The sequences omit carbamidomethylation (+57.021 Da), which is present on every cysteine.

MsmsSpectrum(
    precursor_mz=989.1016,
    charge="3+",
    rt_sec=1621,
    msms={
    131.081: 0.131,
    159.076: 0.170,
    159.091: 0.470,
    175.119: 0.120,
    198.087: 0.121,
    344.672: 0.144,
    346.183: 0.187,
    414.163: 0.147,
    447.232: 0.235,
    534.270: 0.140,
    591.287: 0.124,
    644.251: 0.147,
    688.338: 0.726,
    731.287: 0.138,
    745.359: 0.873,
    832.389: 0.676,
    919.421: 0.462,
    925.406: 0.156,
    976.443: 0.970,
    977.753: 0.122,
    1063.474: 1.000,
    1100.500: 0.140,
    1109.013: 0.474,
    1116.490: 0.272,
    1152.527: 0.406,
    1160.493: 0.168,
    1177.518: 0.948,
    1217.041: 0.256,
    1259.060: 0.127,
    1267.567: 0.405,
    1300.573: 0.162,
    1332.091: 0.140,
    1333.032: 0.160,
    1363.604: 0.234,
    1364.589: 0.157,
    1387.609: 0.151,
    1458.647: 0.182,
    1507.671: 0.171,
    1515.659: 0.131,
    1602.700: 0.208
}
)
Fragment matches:
a2: 131.081
b2: 159.076
immonium W: 159.091
y1: 175.119
b3-H2O: 198.087
y7^2: 344.672
y3: 346.183
b5-H2O: 414.163
y4: 447.232
y6: 591.287
b7-H2O: 644.251
y7: 688.338
b8-H2O: 731.287
y8: 745.359
y9: 832.389
y10: 919.421
y20^2: 925.406
y11: 976.443
y12: 1063.474
y23-NH3^2: 1100.500
y23^2: 1109.013
b11: 1116.490
y24^2: 1152.527
y13-NH3: 1160.493
y13: 1177.518
y25^2: 1217.041
y26-NH3^2: 1259.060
y26^2: 1267.567
b13: 1300.573
y27^2: 1332.091
y14: 1363.604
b14: 1387.609
b15: 1458.647
b16: 1515.659
b17: 1602.700
Best match: GTGSETESPRNPSSAGSWNSGSSGPGSTGNR
Confidence: 0.99
Also possible: none close
PTMs: none
Molecular formula: C116H181N41O51
Monoisotopic mass: 2964.2830 Da
Matched intensity: 94%
Bonds covered: 23 of 30
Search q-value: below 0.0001
From protein: Fibrinogen alpha chain (FGA, P02671)
Precursor neutral mass: 2964.283 Da
Termini: one end was not made by the enzyme

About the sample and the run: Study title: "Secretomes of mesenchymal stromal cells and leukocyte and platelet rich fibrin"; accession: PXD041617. The sample originates from Homo sapiens. Sample details: material: L-PRF conditioned medium; extract: conditioned medium, 3 kDa ultrafiltration. Digest: trypsin. The spectra come from LTQ Orbitrap Elite, and fragmentation was by HCD.